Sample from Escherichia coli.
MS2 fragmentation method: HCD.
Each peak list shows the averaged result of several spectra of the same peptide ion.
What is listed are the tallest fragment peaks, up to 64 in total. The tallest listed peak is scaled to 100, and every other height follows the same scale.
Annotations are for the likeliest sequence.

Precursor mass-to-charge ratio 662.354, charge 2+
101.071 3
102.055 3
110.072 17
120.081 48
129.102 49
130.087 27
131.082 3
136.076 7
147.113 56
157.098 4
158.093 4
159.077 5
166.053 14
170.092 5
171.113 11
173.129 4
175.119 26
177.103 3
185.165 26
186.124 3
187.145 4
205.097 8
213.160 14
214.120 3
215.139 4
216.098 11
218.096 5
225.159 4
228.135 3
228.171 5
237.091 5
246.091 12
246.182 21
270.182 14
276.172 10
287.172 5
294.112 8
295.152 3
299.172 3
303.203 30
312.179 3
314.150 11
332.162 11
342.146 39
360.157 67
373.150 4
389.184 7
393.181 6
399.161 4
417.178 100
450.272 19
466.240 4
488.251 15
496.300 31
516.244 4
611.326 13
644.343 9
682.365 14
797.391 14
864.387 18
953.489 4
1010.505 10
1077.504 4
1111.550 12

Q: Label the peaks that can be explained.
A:
mz,ion
175.119,y1
312.179,y2
496.300,y4
611.326,y5
682.365,y6
797.391,y7
953.489,y9
1010.505,y10
1111.550,y11
213.160,b2
158.093,y1-NH3
295.152,y2-NH3
185.165,a2
214.120,internal-GGV
216.098,internal-TGG
110.072,imm H

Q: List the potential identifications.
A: VLTGGVDAN(+0.98)ALHR
Assignment confidence: 99%

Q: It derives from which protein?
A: Transcription termination factor Rho (rho, P0AG30), residues 284 to 296.

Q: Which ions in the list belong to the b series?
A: b2.